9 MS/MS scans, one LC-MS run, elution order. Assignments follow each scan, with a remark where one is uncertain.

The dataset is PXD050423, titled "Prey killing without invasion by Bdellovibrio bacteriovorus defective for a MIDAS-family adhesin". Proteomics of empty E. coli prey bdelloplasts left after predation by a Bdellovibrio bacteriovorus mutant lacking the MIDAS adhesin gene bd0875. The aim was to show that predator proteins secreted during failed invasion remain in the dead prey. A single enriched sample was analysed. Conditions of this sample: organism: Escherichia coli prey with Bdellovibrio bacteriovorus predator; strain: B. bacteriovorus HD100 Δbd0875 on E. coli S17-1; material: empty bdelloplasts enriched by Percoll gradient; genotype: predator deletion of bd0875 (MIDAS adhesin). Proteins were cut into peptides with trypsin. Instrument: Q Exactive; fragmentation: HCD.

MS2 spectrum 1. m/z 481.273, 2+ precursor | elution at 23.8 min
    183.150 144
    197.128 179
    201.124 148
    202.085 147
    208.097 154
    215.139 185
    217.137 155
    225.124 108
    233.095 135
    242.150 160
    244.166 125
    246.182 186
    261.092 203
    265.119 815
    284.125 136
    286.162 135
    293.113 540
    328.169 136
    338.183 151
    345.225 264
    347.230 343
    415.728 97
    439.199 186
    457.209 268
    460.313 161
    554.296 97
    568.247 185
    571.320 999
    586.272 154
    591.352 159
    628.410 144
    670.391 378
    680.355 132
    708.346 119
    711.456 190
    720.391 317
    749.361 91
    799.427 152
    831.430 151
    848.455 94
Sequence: LQEMLTVK
ID confidence: 99%
Calculated mass: 960.5314 Da; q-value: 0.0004; Residues the ladder does not order: V7-K8
Fragment annotation:
    183.150 144 (unknown)
    197.128 179 (unknown)
    201.124 148 (unknown)
    202.085 147 (unknown)
    208.097 154 (unknown)
    215.139 185 (unknown)
    217.137 155 (unknown)
    225.124 108 (b2-NH3)
    233.095 135 (unknown)
    242.150 160 (b2)
    244.166 125 (unknown)
    246.182 186 (y2)
    261.092 203 (unknown)
    265.119 815 (unknown)
    284.125 136 (unknown)
    286.162 135 (unknown)
    293.113 540 (unknown)
    328.169 136 (unknown)
    338.183 151 (unknown)
    345.225 264 (unknown)
    347.230 343 (y3)
    415.728 97 (y7-H2O²⁺)
    439.199 186 (unknown)
    457.209 268 (unknown)
    460.313 161 (y4)
    554.296 97 (unknown)
    568.247 185 (unknown)
    571.320 999 (unknown)
    586.272 154 (unknown)
    591.352 159 (y5)
    628.410 144 (unknown)
    670.391 378 (unknown)
    680.355 132 (unknown)
    708.346 119 (unknown)
    711.456 190 (unknown)
    720.391 317 (y6)
    749.361 91 (unknown)
    799.427 152 (unknown)
    831.430 151 (y7-NH3)
    848.455 94 (y7)

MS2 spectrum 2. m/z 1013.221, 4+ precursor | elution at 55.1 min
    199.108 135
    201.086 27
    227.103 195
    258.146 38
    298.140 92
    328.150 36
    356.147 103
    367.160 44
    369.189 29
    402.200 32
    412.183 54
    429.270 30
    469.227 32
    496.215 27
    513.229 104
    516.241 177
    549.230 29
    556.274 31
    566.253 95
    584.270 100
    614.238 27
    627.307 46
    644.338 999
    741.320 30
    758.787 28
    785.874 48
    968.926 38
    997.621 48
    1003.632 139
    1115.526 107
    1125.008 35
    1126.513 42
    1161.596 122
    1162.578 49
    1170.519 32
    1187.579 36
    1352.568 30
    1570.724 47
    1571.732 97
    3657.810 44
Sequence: TPEGQAPEEIIM(+15.99)DQHEEIEAVEPDASAEQVDPRDEK as its M+2 isotope
ID confidence: 60%
Fragment annotation:
    199.108 135 (b2)
    201.086 27 (int(EA))
    227.103 195 (int(PE))
    258.146 38 (y2-H2O)
    298.140 92 (int(APE))
    328.150 36 (b3)
    356.147 103 (int(PEE))
    367.160 44 (b4-H2O)
    369.189 29 (int(DPR))
    402.200 32 (unknown)
    412.183 54 (int(PEGQ))
    429.270 30 (unknown)
    469.227 32 (int(PEEI))
    496.215 27 (unknown)
    513.229 104 (b5)
    516.241 177 (unknown)
    549.230 29 (unknown)
    556.274 31 (a6)
    566.253 95 (b6-H2O)
    584.270 100 (b6)
    614.238 27 (unknown)
    627.307 46 (y5-NH3)
    644.338 999 (y5)
    741.320 30 (unknown)
    758.787 28 (unknown)
    785.874 48 (unknown)
    968.926 38 (unknown)
    997.621 48 (unknown)
    1003.632 139 (unknown)
    1115.526 107 (y9)
    1125.008 35 (unknown)
    1126.513 42 (unknown)
    1161.596 122 (unknown)
    1162.578 49 (unknown)
    1170.519 32 (unknown)
    1187.579 36 (unknown)
    1352.568 30 (unknown)
    1570.724 47 (unknown)
    1571.732 97 (unknown)
    3657.810 44 (unknown)

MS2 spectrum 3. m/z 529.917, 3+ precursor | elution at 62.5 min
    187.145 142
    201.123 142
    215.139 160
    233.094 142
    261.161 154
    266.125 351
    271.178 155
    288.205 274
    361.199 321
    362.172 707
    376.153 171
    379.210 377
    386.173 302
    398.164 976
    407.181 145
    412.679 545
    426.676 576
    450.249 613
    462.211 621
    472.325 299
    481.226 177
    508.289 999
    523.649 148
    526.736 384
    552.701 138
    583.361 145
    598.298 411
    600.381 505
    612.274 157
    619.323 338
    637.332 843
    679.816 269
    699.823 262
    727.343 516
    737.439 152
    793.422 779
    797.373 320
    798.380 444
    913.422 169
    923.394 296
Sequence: GATVELADGVEGYLR with a calcium ion in place of two protons (+37.947 Da) (unlocalised)
ID confidence: 40%
Fragment annotation:
    187.145 142 (unknown)
    201.123 142 (unknown)
    215.139 160 (unknown)
    233.094 142 (unknown)
    261.161 154 (unknown)
    266.125 351 (unknown)
    271.178 155 (y2-NH3)
    288.205 274 (y2)
    361.199 321 (unknown)
    362.172 707 (unknown)
    376.153 171 (unknown)
    379.210 377 (unknown)
    386.173 302 (unknown)
    398.164 976 (unknown)
    407.181 145 (unknown)
    412.679 545 (unknown)
    426.676 576 (unknown)
    450.249 613 (unknown)
    462.211 621 (unknown)
    472.325 299 (unknown)
    481.226 177 (unknown)
    508.289 999 (y4)
    523.649 148 (unknown)
    526.736 384 (unknown)
    552.701 138 (unknown)
    583.361 145 (unknown)
    598.298 411 (unknown)
    600.381 505 (unknown)
    612.274 157 (unknown)
    619.323 338 (y5-H2O)
    637.332 843 (y5)
    679.816 269 (y12²⁺)
    699.823 262 (unknown)
    727.343 516 (unknown)
    737.439 152 (unknown)
    793.422 779 (y7)
    797.373 320 (unknown)
    798.380 444 (unknown)
    913.422 169 (unknown)
    923.394 296 (unknown)

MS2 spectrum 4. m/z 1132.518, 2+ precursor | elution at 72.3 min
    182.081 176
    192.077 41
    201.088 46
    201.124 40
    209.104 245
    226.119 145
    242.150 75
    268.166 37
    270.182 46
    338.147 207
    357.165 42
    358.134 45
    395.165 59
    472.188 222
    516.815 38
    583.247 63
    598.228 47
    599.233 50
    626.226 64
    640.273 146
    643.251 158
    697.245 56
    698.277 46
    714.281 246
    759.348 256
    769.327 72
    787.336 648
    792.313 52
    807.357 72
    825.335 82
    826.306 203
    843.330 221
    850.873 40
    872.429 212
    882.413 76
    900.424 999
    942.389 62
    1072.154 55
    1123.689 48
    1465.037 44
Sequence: AHEGSTGFIPAGMDGNAEVIGAY
ID confidence: 90%
Calculated mass: 2263.0215 Da; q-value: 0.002; Residues the ladder does not order: A1-H2, S5-T6, P10-A17, E18-A22
Fragment annotation:
    182.081 176 (y1)
    192.077 41 (unknown)
    201.088 46 (int(AE))
    201.124 40 (unknown)
    209.104 245 (b2)
    226.119 145 (int(PAG))
    242.150 75 (int(IGA))
    268.166 37 (unknown)
    270.182 46 (int(VIG))
    338.147 207 (b3)
    357.165 42 (unknown)
    358.134 45 (int(DGNA))
    395.165 59 (b4)
    472.188 222 (int(PAGMD))
    516.815 38 (unknown)
    583.247 63 (b6)
    598.228 47 (unknown)
    599.233 50 (unknown)
    626.226 64 (unknown)
    640.273 146 (b7)
    643.251 158 (unknown)
    697.245 56 (unknown)
    698.277 46 (unknown)
    714.281 246 (unknown)
    759.348 256 (a8)
    769.327 72 (b8-H2O)
    787.336 648 (b8)
    792.313 52 (unknown)
    807.357 72 (b17²⁺)
    825.335 82 (unknown)
    826.306 203 (unknown)
    843.330 221 (unknown)
    850.873 40 (unknown)
    872.429 212 (a9)
    882.413 76 (b9-H2O)
    900.424 999 (b9)
    942.389 62 (unknown)
    1072.154 55 (unknown)
    1123.689 48 (unknown)
    1465.037 44 (unknown)

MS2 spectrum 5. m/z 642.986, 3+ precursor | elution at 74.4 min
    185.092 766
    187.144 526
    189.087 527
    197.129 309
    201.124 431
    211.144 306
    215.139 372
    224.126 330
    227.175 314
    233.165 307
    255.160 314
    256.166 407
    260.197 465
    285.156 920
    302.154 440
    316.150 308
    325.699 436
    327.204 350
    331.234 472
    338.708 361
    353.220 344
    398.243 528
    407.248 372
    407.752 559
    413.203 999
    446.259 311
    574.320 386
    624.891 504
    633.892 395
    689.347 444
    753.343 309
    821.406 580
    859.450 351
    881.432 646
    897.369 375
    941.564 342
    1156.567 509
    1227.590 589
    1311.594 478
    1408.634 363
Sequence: TSPSIDVAFQAVDQDALK with a sodium ion in place of a proton (+21.982 Da) (unlocalised)
ID confidence: 90%
Fragment annotation:
    185.092 766 (unknown)
    187.144 526 (unknown)
    189.087 527 (b2)
    197.129 309 (unknown)
    201.124 431 (unknown)
    211.144 306 (unknown)
    215.139 372 (unknown)
    224.126 330 (unknown)
    227.175 314 (unknown)
    233.165 307 (unknown)
    255.160 314 (unknown)
    256.166 407 (unknown)
    260.197 465 (y2)
    285.156 920 (unknown)
    302.154 440 (unknown)
    316.150 308 (int(SID))
    325.699 436 (unknown)
    327.204 350 (unknown)
    331.234 472 (y3)
    338.708 361 (unknown)
    353.220 344 (unknown)
    398.243 528 (unknown)
    407.248 372 (unknown)
    407.752 559 (unknown)
    413.203 999 (int(PSID))
    446.259 311 (y4)
    574.320 386 (y5)
    624.891 504 (unknown)
    633.892 395 (unknown)
    689.347 444 (unknown)
    753.343 309 (unknown)
    821.406 580 (y15²⁺)
    859.450 351 (unknown)
    881.432 646 (y8)
    897.369 375 (unknown)
    941.564 342 (unknown)
    1156.567 509 (y10)
    1227.590 589 (y11)
    1311.594 478 (unknown)
    1408.634 363 (unknown)

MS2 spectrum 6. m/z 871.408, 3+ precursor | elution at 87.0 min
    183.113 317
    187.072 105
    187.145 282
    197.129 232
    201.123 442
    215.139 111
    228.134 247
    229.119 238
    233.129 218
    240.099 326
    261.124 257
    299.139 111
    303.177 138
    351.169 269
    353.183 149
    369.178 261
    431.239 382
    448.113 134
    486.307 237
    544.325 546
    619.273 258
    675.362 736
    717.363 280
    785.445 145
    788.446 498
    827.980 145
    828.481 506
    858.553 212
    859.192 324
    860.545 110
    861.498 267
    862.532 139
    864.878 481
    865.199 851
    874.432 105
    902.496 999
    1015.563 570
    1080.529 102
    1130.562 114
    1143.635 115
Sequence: EVASLC(+57.02)DGDTFSGEQLNLMLQQR as its M+1 isotope
ID confidence: 90%
Calculated mass: 2610.2054 Da; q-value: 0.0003; Residues the ladder does not order: E1-V2, A3-E14, Q22-R23
Fragment annotation:
    183.113 317 (unknown)
    187.072 105 (int(GE))
    187.145 282 (unknown)
    197.129 232 (unknown)
    201.123 442 (a2)
    215.139 111 (unknown)
    228.134 247 (int(LN))
    229.119 238 (b2)
    233.129 218 (unknown)
    240.099 326 (unknown)
    261.124 257 (unknown)
    299.139 111 (unknown)
    303.177 138 (y2)
    351.169 269 (unknown)
    353.183 149 (unknown)
    369.178 261 (b4-H2O)
    431.239 382 (y3)
    448.113 134 (int(C(+57.02)DGD))
    486.307 237 (unknown)
    544.325 546 (y4)
    619.273 258 (unknown)
    675.362 736 (y5)
    717.363 280 (unknown)
    785.445 145 (unknown)
    788.446 498 (y6)
    827.980 145 (unknown)
    828.481 506 (unknown)
    858.553 212 (unknown)
    859.192 324 (unknown)
    860.545 110 (unknown)
    861.498 267 (unknown)
    862.532 139 (unknown)
    864.878 481 (unknown)
    865.199 851 (unknown)
    874.432 105 (unknown)
    902.496 999 (y7)
    1015.563 570 (y8)
    1080.529 102 (unknown)
    1130.562 114 (unknown)
    1143.635 115 (y9)

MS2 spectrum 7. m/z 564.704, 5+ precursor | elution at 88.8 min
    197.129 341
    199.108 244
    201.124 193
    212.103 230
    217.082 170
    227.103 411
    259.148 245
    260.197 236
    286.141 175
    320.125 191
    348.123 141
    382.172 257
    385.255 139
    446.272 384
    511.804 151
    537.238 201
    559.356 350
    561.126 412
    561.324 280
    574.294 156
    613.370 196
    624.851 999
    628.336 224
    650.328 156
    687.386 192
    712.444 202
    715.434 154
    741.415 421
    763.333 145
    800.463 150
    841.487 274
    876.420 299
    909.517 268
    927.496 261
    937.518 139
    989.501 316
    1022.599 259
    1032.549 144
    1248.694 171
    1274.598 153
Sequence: LKAEEGIWMTDVPVPELGHNDLLIK as its M+2 isotope
ID confidence: 90%
Calculated mass: 2816.4783 Da; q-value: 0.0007; Residues the ladder does not order: L1-G6, M9-D11, V12-V14, P15-E16, G18-H19, N20-L23, I24-K25
Fragment annotation:
    197.129 341 (unknown)
    199.108 244 (unknown)
    201.124 193 (unknown)
    212.103 230 (unknown)
    217.082 170 (unknown)
    227.103 411 (unknown)
    259.148 245 (unknown)
    260.197 236 (y2)
    286.141 175 (unknown)
    320.125 191 (unknown)
    348.123 141 (int(MTD))
    382.172 257 (unknown)
    385.255 139 (unknown)
    446.272 384 (unknown)
    511.804 151 (y9²⁺)
    537.238 201 (unknown)
    559.356 350 (unknown)
    561.126 412 (unknown)
    561.324 280 (unknown)
    574.294 156 (unknown)
    613.370 196 (unknown)
    624.851 999 (y11²⁺)
    628.336 224 (b6)
    650.328 156 (unknown)
    687.386 192 (unknown)
    712.444 202 (unknown)
    715.434 154 (y6)
    741.415 421 (b7)
    763.333 145 (unknown)
    800.463 150 (unknown)
    841.487 274 (unknown)
    876.420 299 (unknown)
    909.517 268 (y8)
    927.496 261 (b8)
    937.518 139 (unknown)
    989.501 316 (unknown)
    1022.599 259 (y9)
    1032.549 144 (unknown)
    1248.694 171 (y11)
    1274.598 153 (b11)

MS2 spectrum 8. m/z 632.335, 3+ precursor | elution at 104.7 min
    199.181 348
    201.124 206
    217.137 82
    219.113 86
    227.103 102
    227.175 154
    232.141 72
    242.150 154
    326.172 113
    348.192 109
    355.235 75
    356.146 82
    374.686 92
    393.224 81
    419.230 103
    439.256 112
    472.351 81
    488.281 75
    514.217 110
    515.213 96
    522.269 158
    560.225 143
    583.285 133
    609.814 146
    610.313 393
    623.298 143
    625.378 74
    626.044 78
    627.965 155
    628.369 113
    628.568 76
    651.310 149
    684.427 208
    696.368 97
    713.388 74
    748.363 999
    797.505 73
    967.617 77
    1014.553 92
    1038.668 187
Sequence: SLFAIGIDNTLPEEFAR as its M+2 isotope
ID confidence: 90%
Calculated mass: 1891.9680 Da; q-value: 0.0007; Residues the ladder does not order: S1-L2, I5-L11, F15-R17
Fragment annotation:
    199.181 348 (unknown)
    201.124 206 (b2)
    217.137 82 (unknown)
    219.113 86 (unknown)
    227.103 102 (unknown)
    227.175 154 (unknown)
    232.141 72 (unknown)
    242.150 154 (int(AIG))
    326.172 113 (unknown)
    348.192 109 (b3)
    355.235 75 (int(AIGI))
    356.146 82 (int(PEE))
    374.686 92 (y6²⁺)
    393.224 81 (y3)
    419.230 103 (b4)
    439.256 112 (unknown)
    472.351 81 (unknown)
    488.281 75 (unknown)
    514.217 110 (unknown)
    515.213 96 (unknown)
    522.269 158 (y4)
    560.225 143 (unknown)
    583.285 133 (unknown)
    609.814 146 (unknown)
    610.313 393 (unknown)
    623.298 143 (unknown)
    625.378 74 (unknown)
    626.044 78 (unknown)
    627.965 155 (unknown)
    628.369 113 (unknown)
    628.568 76 (unknown)
    651.310 149 (y5)
    684.427 208 (unknown)
    696.368 97 (unknown)
    713.388 74 (unknown)
    748.363 999 (y6)
    797.505 73 (unknown)
    967.617 77 (unknown)
    1014.553 92 (unknown)
    1038.668 187 (unknown)

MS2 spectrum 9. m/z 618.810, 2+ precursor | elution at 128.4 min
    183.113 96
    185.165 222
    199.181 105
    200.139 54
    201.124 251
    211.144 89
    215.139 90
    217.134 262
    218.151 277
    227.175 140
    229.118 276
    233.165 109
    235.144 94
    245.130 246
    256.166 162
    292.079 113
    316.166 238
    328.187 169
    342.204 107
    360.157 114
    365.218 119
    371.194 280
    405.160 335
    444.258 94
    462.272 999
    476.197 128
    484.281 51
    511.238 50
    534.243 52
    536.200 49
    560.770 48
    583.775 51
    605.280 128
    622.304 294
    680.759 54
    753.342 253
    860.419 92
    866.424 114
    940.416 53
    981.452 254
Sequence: (+43.01)-VIDLMC(+57.02)PFAK
ID confidence: 85%
Calculated mass: 1235.6043 Da; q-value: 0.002; Residues the ladder does not order: V1-I2, A9-K10
Fragment annotation:
    183.113 96 (unknown)
    185.165 222 (unknown)
    199.181 105 (unknown)
    200.139 54 (y2-H2O)
    201.124 251 (y2-NH3)
    211.144 89 (unknown)
    215.139 90 (unknown)
    217.134 262 (int(PF-CO))
    218.151 277 (y2)
    227.175 140 (unknown)
    229.118 276 (int(ID))
    233.165 109 (unknown)
    235.144 94 (unknown)
    245.130 246 (int(PF))
    256.166 162 (b2)
    292.079 113 (int(MC(+57.02)))
    316.166 238 (int(PFA))
    328.187 169 (unknown)
    342.204 107 (int(IDL))
    360.157 114 (int(DLM))
    365.218 119 (y3)
    371.194 280 (b3)
    405.160 335 (int(LMC(+57.02)))
    444.258 94 (y4-H2O)
    462.272 999 (y4)
    476.197 128 (int(C(+57.02)PFA))
    484.281 51 (b4)
    511.238 50 (unknown)
    534.243 52 (unknown)
    536.200 49 (int(MC(+57.02)PF))
    560.770 48 (unknown)
    583.775 51 (unknown)
    605.280 128 (y5-NH3)
    622.304 294 (y5)
    680.759 54 (unknown)
    753.342 253 (y6)
    860.419 92 (unknown)
    866.424 114 (y7)
    940.416 53 (unknown)
    981.452 254 (y8)